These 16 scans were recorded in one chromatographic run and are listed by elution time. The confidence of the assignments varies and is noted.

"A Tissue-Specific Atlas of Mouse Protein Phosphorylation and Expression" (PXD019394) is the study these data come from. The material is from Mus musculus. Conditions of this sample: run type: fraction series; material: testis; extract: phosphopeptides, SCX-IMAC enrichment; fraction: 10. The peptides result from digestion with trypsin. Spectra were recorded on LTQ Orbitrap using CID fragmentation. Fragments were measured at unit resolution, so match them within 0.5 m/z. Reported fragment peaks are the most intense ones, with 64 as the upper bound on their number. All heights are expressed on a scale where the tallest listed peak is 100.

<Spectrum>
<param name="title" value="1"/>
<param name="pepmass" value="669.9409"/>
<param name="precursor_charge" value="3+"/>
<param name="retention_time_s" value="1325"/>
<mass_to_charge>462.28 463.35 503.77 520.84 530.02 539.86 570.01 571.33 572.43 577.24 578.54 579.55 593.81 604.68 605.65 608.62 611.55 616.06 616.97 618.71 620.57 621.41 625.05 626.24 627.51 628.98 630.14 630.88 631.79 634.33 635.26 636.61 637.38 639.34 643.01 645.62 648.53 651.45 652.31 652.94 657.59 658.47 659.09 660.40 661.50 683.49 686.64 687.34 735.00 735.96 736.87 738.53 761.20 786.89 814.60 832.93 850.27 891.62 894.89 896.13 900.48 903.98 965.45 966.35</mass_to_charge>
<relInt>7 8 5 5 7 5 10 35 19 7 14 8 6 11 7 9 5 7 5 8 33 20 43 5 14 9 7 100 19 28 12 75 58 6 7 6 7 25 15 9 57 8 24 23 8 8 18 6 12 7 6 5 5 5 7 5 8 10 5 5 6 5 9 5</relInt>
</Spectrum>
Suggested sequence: AKTTQEGS(+79.97)SADDTGDTEGR at M+2, probability 45% or AKTTQEGSS(+79.97)ADDTGDTEGR at M+2, probability 30%
Marked peaks (best match): {"y4": 462.28, "y5": 577.24, "b11 2+": 578.54, "y6": 634.33, "y6 13C": 635.26, "parent-H3PO4 3+": 636.61, "b6": 659.09, "b13 2+": 686.64, "y7": 735.00, "y7 13C": 735.96, "y8": 850.27, "y9": 965.45, "y9 13C": 966.35}

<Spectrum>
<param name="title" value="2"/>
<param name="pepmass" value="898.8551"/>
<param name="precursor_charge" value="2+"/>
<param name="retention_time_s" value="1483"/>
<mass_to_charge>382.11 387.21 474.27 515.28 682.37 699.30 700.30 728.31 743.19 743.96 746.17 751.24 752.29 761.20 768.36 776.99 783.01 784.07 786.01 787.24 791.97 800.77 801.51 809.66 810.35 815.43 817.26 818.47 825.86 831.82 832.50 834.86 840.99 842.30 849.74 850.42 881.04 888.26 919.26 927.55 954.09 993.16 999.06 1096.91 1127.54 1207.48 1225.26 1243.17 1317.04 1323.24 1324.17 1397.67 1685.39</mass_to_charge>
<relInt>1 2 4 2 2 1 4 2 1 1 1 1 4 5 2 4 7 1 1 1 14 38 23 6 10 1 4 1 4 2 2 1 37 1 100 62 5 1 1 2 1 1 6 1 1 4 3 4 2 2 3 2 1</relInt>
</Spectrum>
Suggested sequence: none found

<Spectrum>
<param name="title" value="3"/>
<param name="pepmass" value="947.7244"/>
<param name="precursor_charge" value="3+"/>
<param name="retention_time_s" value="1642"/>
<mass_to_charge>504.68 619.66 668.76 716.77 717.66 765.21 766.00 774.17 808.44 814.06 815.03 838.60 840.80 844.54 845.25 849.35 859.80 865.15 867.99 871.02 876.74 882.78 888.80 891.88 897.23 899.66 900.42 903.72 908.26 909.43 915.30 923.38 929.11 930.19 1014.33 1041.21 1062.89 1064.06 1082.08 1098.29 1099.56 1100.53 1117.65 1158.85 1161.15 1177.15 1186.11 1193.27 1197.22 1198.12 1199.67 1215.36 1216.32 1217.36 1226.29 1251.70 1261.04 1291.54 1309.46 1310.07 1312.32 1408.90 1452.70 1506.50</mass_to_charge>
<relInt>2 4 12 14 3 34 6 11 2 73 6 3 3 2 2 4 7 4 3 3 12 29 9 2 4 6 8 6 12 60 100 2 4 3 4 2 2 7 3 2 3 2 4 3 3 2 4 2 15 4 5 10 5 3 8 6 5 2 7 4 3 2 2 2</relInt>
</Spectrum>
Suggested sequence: SHSGTS(+79.97)PDNT(+79.97)APPPPPPRPQPSHS(+79.97)R, probability 10% or S(+79.97)HSGTS(+79.97)PDNTAPPPPPPRPQPSHS(+79.97)R, probability 10% or SHSGTS(+79.97)PDNT(+79.97)APPPPPPRPQPS(+79.97)HSR, probability 10% or S(+79.97)HSGTS(+79.97)PDNTAPPPPPPRPQPS(+79.97)HSR, probability 5%
Marked peaks (best match): {"y11 2+": 668.76, "y12 2+ or y13-H3PO4 2+": 716.77, "y13 2+ or y14-H3PO4 2+": 765.21, "y6-NH3": 774.17, "y14 2+": 814.06, "parent-H3PO4 3+": 915.30, "b20-H3PO4 2+": 1041.21, "b11-H2O": 1197.22, "b11-H2O 13C": 1198.12, "b11": 1215.36, "b11 13C": 1216.32, "b12": 1312.32, "b14": 1506.50}

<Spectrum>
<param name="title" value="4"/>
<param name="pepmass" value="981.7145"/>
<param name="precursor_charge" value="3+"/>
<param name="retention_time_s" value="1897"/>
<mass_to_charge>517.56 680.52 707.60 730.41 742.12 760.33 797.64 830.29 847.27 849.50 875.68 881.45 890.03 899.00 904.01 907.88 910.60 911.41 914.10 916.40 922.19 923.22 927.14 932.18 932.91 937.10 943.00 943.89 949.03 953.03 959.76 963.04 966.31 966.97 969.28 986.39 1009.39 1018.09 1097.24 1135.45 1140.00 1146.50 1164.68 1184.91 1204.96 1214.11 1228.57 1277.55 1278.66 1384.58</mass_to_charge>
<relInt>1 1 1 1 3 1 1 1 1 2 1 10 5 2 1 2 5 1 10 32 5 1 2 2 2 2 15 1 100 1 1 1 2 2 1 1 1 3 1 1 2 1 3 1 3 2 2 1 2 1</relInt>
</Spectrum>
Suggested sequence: SDGEEEQDQKS(+79.97)ESARGS(+79.97)DSEDEVLR at M+1, probability 20% or SDGEEEQDQKS(+79.97)ESARGSDS(+79.97)EDEVLR at M+1, probability 20% or SDGEEEQDQKSES(+79.97)ARGS(+79.97)DSEDEVLR at M+1, probability 15% or SDGEEEQDQKSES(+79.97)ARGSDS(+79.97)EDEVLR at M+1, probability 15%
Marked peaks (best match): {"y23-H3PO4 3+": 881.45, "y16-H3PO4 2+ or y23 3+": 914.10, "parent-H3PO4 3+": 949.03, "b22 2+": 1278.66}

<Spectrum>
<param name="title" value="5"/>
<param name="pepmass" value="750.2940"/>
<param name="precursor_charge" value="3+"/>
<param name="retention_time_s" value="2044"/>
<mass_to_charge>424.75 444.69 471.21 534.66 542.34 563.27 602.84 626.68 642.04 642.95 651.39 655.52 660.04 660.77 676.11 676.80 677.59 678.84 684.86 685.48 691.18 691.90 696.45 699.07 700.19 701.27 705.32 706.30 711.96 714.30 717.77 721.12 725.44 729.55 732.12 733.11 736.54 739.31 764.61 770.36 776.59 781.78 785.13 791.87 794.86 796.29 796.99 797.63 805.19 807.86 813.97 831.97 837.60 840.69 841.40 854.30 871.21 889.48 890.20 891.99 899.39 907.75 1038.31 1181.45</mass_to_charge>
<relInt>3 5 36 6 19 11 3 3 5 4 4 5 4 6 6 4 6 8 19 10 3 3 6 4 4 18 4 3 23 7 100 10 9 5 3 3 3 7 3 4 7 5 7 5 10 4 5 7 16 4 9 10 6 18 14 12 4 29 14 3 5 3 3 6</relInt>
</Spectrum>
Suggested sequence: RHS(+79.97)SLPT(+79.97)ES(+79.97)DEDIAPAQR, probability 45% or RHSS(+79.97)LPT(+79.97)ES(+79.97)DEDIAPAQR, probability 35% or RHS(+79.97)S(+79.97)LPTES(+79.97)DEDIAPAQR, probability 15%
Marked peaks (best match): {"y4": 471.21, "y5": 542.34, "b5-H3PO4": 563.27, "b10-H3PO4 2+": 626.68, "y6": 655.52, "b11-H3PO4 2+": 691.18, "parent-H3PO4 3+": 717.77, "y7": 770.36, "y13 2+": 794.86, "b13-H3PO4 2+": 805.19, "b14-H3PO4 2+": 840.69, "b7-H3PO4": 841.40, "b13 2+": 854.30, "b15-H3PO4 2+": 889.48, "b14 2+": 890.20, "y8": 899.39, "y10": 1181.45}

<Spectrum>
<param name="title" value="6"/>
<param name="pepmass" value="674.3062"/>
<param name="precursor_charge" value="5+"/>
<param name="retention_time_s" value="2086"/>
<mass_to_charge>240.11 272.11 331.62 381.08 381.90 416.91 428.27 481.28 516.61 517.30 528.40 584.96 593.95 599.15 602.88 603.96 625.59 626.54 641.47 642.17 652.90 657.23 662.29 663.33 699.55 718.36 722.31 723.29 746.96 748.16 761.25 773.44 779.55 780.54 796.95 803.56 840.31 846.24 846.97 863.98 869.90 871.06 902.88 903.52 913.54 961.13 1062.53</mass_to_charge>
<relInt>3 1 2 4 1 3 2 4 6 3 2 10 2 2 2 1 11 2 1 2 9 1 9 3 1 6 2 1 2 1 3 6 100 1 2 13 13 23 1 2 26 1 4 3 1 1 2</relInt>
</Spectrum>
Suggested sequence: PAAPPPMVAEAPS(+79.97)GGTEPGSEGERAEDSGQRPR, probability 35% or PAAPPPMVAEAPSGGTEPGSEGERAEDS(+79.97)GQRPR, probability 25% or PAAPPPMVAEAPSGGT(+79.97)EPGSEGERAEDSGQRPR, probability 20% or PAAPPPMVAEAPSGGTEPGS(+79.97)EGERAEDSGQRPR, probability 10%
Marked peaks (best match): {"b3": 240.11, "b7": 662.29, "b7 13C": 663.33, "b8": 761.25, "y22 3+": 779.55, "y24 3+": 846.24, "y26 3+": 902.88}

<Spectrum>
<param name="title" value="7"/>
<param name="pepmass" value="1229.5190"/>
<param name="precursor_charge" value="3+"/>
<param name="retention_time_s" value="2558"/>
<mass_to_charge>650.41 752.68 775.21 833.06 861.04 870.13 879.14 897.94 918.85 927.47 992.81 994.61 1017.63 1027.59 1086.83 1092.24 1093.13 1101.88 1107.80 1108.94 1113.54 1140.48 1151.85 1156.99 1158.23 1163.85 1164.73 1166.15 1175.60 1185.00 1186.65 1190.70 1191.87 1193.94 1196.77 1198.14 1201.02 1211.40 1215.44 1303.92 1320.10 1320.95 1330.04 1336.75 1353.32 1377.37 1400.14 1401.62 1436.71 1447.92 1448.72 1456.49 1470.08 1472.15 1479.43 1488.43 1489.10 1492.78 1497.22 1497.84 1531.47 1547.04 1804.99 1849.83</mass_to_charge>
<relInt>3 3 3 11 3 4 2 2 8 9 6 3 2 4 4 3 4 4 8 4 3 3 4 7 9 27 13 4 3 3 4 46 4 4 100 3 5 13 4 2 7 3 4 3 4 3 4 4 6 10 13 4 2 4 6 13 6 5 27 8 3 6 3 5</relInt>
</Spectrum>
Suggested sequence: YSDVEVPASVTGHSFASDGDSGTC(+57.02)S(+79.97)PLRHS(+79.97)FQK at M+1, probability 55% or YSDVEVPASVTGHSFASDGDS(+79.97)GTC(+57.02)S(+79.97)PLRHSFQK at M+1, probability 10% or YSDVEVPASVTGHSFASDGDSGT(+79.97)C(+57.02)S(+79.97)PLRHSFQK at M+1, probability 10% or YSDVEVPASVTGHSFASDGDS(+79.97)GTC(+57.02)SPLRHS(+79.97)FQK at M+1, probability 5%
Marked peaks (best match): {"y13 2+": 833.06, "y15 2+": 918.85, "y16-H3PO4 2+": 927.47, "y8-H3PO4": 994.61, "y20-H2O 2+ or y20-NH3 2+": 1163.85, "parent-H3PO4 3+": 1196.77, "y23 2+": 1320.10, "y26 2+": 1448.72, "y27-H2O 2+ or y27-NH3 2+": 1488.43, "y27 2+": 1497.22, "b18": 1849.83}

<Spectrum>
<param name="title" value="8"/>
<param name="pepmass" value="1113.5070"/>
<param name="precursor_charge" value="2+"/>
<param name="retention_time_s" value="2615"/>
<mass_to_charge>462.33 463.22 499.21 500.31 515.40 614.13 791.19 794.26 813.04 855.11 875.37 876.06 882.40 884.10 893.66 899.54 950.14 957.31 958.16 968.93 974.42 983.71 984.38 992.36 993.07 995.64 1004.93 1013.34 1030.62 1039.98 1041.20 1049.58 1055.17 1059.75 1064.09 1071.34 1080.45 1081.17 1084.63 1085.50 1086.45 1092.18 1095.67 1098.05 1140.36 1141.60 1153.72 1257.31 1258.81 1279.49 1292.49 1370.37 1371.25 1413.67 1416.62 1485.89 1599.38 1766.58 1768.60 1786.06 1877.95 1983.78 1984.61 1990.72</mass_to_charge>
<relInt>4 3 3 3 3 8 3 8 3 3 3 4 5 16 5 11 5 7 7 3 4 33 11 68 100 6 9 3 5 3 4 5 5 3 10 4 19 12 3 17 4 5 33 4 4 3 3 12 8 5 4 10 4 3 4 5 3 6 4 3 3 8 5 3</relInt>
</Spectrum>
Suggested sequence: LQPTWNDLGDKYNSMEDAK at M+1, probability 90%
Marked peaks: {"y7": 794.26, "y8": 957.31, "y17 2+": 992.36, "b17 2+": 1004.93, "y9": 1085.50, "y9 13C": 1086.45, "b10": 1140.36, "y11": 1257.31, "y12": 1370.37, "y12 13C": 1371.25, "b12-H2O": 1413.67, "y15-NH3": 1768.60, "y17": 1983.78, "y17 13C": 1984.61, "b17-NH3": 1990.72}

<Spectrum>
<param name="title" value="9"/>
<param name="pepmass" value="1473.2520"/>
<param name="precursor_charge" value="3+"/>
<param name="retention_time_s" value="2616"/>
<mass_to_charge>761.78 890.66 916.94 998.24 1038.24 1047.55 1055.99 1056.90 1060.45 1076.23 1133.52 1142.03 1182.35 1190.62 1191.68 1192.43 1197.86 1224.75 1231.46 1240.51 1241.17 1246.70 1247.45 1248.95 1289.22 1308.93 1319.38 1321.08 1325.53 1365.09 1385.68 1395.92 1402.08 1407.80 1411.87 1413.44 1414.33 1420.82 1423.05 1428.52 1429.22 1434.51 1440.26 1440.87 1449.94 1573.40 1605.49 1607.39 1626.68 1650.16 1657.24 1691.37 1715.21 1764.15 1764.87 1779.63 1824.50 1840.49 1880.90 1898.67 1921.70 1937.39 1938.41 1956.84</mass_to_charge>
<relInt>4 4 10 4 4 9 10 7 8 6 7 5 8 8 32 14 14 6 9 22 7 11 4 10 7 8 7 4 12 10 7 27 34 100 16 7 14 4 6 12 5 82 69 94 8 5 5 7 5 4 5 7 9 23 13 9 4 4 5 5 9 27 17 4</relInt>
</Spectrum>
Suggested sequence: S(+79.97)QLDDHPESDEENFVDVGDDS(+79.97)DDEKFTDADKGTATDAVK at M+1, probability 40% or SQLDDHPES(+79.97)DEENFVDVGDDS(+79.97)DDEKFTDADKGTATDAVK at M+1, probability 25% or S(+79.97)QLDDHPESDEENFVDVGDDSDDEKFT(+79.97)DADKGTATDAVK at M+1, probability 10% or SQLDDHPES(+79.97)DEENFVDVGDDSDDEKFT(+79.97)DADKGTATDAVK at M+1, probability 5%
Marked peaks (best match): {"y9": 890.66, "y19 2+ or b18 2+": 1047.55, "b19-H3PO4 2+ or y20-H3PO4 2+": 1055.99, "y22-H3PO4 2+": 1142.03, "y12": 1191.68, "y23-H2O 2+": 1231.46, "y23 2+": 1240.51, "y24-H3PO4 2+": 1248.95, "y24-H2O 2+": 1289.22, "y27-H3PO4 2+": 1429.22, "a12": 1434.51, "parent-H3PO4 3+": 1440.26, "y29 2+": 1607.39, "b30-H3PO4 2+": 1715.21, "b30 2+": 1764.15, "b31-H3PO4 2+": 1779.63, "y34-H2O 2+": 1880.90}

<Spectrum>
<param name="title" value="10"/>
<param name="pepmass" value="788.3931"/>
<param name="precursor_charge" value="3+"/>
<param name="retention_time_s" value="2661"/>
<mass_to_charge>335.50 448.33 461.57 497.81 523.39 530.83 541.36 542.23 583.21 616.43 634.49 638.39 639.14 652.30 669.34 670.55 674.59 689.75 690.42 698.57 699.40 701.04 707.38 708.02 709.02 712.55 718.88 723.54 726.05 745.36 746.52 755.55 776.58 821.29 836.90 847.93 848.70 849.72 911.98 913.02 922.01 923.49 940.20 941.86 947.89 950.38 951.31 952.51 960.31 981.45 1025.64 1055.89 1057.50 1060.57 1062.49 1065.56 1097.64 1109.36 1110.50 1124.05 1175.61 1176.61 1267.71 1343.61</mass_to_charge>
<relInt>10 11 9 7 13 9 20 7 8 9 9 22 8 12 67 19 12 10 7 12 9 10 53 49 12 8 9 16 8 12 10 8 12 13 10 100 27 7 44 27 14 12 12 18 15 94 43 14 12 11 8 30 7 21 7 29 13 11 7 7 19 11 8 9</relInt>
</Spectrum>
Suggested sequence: PRDDVFGYPQQFEDKPPLSK, probability 99%
Marked peaks: {"y5-H2O": 523.39, "y9 2+": 530.83, "y5": 541.36, "y5 13C": 542.23, "b5": 583.21, "b11 2+ or y6-NH3": 652.30, "y6": 669.34, "y12 2+": 707.38, "b12 2+": 726.05, "b14 2+": 847.93, "b15 2+": 911.98, "b8": 950.38, "b8 13C": 951.31, "b16 2+": 960.31, "y18 2+": 1055.89, "y9": 1060.57, "b18 2+": 1065.56, "b19 2+": 1109.36, "b10": 1175.61, "b10 13C": 1176.61}

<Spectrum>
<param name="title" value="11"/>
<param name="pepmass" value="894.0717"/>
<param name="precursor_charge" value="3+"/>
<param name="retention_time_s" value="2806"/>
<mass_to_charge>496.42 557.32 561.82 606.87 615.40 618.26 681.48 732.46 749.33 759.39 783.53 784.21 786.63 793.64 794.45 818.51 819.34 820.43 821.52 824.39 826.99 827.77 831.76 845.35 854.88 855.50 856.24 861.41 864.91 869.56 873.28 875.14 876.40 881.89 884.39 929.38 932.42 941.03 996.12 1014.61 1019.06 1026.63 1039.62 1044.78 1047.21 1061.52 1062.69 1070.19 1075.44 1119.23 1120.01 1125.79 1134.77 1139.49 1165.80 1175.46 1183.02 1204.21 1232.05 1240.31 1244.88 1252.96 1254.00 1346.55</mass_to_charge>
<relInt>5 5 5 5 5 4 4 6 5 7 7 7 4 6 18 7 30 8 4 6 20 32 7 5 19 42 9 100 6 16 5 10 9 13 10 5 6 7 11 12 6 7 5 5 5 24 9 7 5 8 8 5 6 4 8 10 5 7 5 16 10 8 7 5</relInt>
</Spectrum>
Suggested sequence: SLLENDQLLSHSS(+79.97)QDLSSDAFHR at M+1, probability 35% or SLLENDQLLSHS(+79.97)SQDLSSDAFHR at M+1, probability 30% or SLLENDQLLS(+79.97)HSSQDLSSDAFHR at M+1, probability 25% or SLLENDQLLSHS(+79.97)SQ(+0.98)DLSSDAFHR, probability 5%
Marked peaks (best match): {"b5": 557.32, "y6": 732.46, "y7": 819.34, "y7 13C": 820.43, "y14 2+": 827.77, "parent-H3PO4 3+": 861.41, "b16-H3PO4 2+": 881.89, "y8": 932.42, "y19-H3PO4 2+": 1070.19, "b19 2+": 1075.44, "y19 2+": 1119.23, "y20-H3PO4 2+": 1134.77, "y10": 1175.46, "b22-H3PO4 2+": 1204.21, "y21 2+": 1240.31, "b22 2+": 1252.96}

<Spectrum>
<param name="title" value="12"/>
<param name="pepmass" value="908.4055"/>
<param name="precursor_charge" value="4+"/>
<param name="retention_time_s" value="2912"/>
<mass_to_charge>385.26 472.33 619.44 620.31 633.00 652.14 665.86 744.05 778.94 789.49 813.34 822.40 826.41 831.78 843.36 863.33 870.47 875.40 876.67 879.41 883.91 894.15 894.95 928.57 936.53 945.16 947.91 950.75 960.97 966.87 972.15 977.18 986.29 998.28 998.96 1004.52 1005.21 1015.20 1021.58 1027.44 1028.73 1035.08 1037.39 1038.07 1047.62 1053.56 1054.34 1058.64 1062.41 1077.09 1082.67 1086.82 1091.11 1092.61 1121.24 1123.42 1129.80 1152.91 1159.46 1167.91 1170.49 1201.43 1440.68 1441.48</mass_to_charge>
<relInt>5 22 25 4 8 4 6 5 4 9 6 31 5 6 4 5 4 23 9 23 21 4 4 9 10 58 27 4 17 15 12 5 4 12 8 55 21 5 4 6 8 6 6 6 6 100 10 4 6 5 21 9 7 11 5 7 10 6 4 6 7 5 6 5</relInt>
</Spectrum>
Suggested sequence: KPES(+79.97)PYGHLSDAPDS(+79.97)PRPVMTSEDSGLFSPIR at M+1, probability 65% or KPESPYGHLS(+79.97)DAPDS(+79.97)PRPVMTSEDSGLFSPIR at M+1, probability 20%
Marked peaks (best match): {"y3": 385.26, "y4": 472.33, "y5": 619.44, "y5 13C": 620.31, "b12-H3PO4 2+": 633.00, "y7": 789.49, "b15-H3PO4 2+ or b7-NH3": 822.40, "y8": 876.67, "parent-H3PO4 4+": 883.91, "y17 2+": 945.16, "b25 3+": 947.91, "b26 3+": 966.87, "b27-H3PO4 3+ or y27-H3PO4 3+": 972.15, "b17 2+": 998.28, "y18 2+": 1028.73, "b28 3+": 1053.56, "y29 3+": 1092.61, "y21-H3PO4 2+": 1121.24, "b10-NH3": 1159.46, "b26-H2O 2+": 1440.68}

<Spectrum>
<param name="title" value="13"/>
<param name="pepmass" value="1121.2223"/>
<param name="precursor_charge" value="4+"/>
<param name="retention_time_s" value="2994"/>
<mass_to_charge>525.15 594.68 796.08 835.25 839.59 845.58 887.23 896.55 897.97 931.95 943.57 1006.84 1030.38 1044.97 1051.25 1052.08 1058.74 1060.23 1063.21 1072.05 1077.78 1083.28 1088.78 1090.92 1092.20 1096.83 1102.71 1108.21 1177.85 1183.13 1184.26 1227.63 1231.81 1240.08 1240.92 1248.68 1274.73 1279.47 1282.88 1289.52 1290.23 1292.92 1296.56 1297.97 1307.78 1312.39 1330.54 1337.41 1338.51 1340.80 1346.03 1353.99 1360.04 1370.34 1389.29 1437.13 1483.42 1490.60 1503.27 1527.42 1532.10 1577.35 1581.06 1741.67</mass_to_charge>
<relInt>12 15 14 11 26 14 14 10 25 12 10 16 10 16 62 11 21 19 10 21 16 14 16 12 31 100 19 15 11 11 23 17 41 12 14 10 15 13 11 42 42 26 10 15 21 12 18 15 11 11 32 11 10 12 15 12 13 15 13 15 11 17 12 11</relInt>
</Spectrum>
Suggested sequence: SSISSVLKDPDSNPYSLLDNTESDQTADTDAS(+79.97)ESHHS(+79.97)TNR at M+1, probability 10% or SSISSVLKDPDSNPYSLLDNTESDQTADTDAS(+79.97)ES(+79.97)HHSTNR at M+1, probability 10% or SSISSVLKDPDSNPYSLLDNTESDQTADTDASES(+79.97)HHS(+79.97)TNR at M+1, probability 10% or SSISSVLKDPDSNPYSLLDNTES(+79.97)DQTADTDASESHHS(+79.97)TNR at M+1, probability 5%
Marked peaks (best match): {"b15 2+": 796.08, "b16 2+": 839.59, "y23 3+": 897.97, "y8-NH3": 1030.38, "y27 3+": 1051.25, "parent-H3PO4 4+": 1096.83, "y21 2+": 1231.81, "y22 2+": 1289.52, "y34 3+": 1307.78, "b13": 1330.54, "y35 3+": 1340.80, "y23 2+": 1346.03, "y12-H2O": 1483.42, "b28 2+": 1490.60, "y27-H3PO4 2+ or y26 2+": 1527.42}

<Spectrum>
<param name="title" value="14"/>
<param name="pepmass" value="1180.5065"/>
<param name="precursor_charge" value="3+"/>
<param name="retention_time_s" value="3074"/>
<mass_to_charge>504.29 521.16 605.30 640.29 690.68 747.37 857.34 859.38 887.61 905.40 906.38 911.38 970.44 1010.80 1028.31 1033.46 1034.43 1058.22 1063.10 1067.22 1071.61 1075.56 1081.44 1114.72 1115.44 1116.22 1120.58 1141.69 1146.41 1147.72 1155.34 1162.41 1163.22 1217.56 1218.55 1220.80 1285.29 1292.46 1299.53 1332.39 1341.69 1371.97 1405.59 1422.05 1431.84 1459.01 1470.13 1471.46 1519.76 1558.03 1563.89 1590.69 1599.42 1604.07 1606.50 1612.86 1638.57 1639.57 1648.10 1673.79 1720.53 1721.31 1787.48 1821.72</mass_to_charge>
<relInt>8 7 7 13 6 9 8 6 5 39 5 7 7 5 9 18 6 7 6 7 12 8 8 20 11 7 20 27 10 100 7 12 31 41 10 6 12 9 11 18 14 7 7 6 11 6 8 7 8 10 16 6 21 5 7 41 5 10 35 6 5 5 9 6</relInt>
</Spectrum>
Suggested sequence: VVKPT(+79.97)PIADHDS(+79.97)ESDDEEDSLELQEVWAPK at M+1, probability 55% or VVKPT(+79.97)PIADHDSES(+79.97)DDEEDSLELQEVWAPK at M+1, probability 20% or VVKPTPIADHDS(+79.97)ES(+79.97)DDEEDSLELQEVWAPK at M+1, probability 20%
Marked peaks (best match): {"b10-H3PO4 2+": 521.16, "b5": 605.30, "b19 3+": 747.37, "y7": 857.34, "y8": 970.44, "b18 2+": 1063.10, "b19-H3PO4 2+ or y27 3+": 1071.61, "b27 3+": 1075.56, "b20-H3PO4 2+": 1115.44, "b19 2+ or b10-H2O": 1120.58, "parent-H3PO4 3+": 1147.72, "b22 2+": 1285.29, "b23-H3PO4 2+": 1292.46, "y11": 1299.53, "b23-H2O 2+": 1332.39, "b23 2+": 1341.69, "b24 2+": 1405.59, "b25 2+": 1470.13, "b26 2+": 1519.76, "y26 2+ or y27-H3PO4 2+": 1558.03, "b27-H3PO4 2+": 1563.89, "b28-H3PO4 2+": 1599.42, "y27 2+": 1606.50, "b27 2+": 1612.86, "b28-H2O 2+ or b28-NH3 2+": 1639.57, "b28 2+ or b29-H3PO4 2+": 1648.10, "y29 2+": 1720.53}

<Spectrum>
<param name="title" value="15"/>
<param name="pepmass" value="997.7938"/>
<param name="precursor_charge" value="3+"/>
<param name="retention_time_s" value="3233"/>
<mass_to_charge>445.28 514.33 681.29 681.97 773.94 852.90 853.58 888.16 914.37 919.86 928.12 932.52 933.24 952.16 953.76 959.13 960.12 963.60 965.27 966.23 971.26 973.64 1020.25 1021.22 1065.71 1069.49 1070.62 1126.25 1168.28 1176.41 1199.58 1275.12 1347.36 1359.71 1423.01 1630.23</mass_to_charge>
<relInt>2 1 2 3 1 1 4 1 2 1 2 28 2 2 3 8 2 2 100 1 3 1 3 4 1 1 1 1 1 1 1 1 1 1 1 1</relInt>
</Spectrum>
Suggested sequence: RLEDLLIVIS(+79.97)DS(+79.97)DGEETKEENGLQK at M+1, probability 55% or RLEDLLIVISDS(+79.97)DGEET(+79.97)KEENGLQK at M+1, probability 15% or RLEDLLIVIS(+79.97)DSDGEET(+79.97)KEENGLQK at M+1, probability 10% or RLEDLLIVIS(+79.97)DSDGEET(+79.97)KEEN(+0.98)GLQK, probability 5%
Marked peaks (best match): {"b7": 853.58, "y16 2+": 963.60, "parent-H3PO4 3+": 965.27, "y17-H3PO4 2+": 971.26}

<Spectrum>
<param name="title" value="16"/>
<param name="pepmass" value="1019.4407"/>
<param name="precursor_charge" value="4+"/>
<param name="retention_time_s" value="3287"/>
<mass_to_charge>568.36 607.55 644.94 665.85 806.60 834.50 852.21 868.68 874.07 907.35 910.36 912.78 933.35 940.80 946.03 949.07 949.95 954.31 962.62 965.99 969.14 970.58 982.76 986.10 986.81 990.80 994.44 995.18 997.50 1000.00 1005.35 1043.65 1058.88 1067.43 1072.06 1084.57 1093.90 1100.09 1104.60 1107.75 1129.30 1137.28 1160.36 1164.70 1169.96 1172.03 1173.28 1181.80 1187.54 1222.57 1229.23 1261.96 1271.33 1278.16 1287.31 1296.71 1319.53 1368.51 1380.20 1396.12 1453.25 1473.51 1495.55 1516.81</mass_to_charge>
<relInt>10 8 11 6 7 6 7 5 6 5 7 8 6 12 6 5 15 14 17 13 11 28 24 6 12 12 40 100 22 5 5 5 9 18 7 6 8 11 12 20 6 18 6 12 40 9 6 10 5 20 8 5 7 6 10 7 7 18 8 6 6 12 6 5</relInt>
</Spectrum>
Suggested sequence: YKIYPLALS(+79.97)PIYEDDSSQEDVLS(+79.97)SEVS(+79.97)PGHHGSSK, probability 45% or YKIYPLALS(+79.97)PIYEDDSSQEDVLSS(+79.97)EVS(+79.97)PGHHGSSK, probability 10% or YKIYPLALS(+79.97)PIYEDDS(+79.97)SQEDVLSSEVS(+79.97)PGHHGSSK, probability 10% or YKIYPLALS(+79.97)PIYEDDSS(+79.97)QEDVLSSEVS(+79.97)PGHHGSSK, probability 10%
Marked peaks (best match): {"b4": 568.36, "y12 2+": 644.94, "y15 2+": 834.50, "b14 2+": 874.07, "b8": 962.62, "y26 3+": 982.76, "parent-H3PO4 4+": 995.18, "y29 3+": 1100.09, "y20 2+": 1107.75, "y31 3+": 1169.96, "y22 2+": 1222.57, "y23 2+": 1287.31, "y24-H3PO4 2+": 1319.53, "y24 2+": 1368.51, "b25-H3PO4 2+": 1453.25, "y26 2+": 1473.51}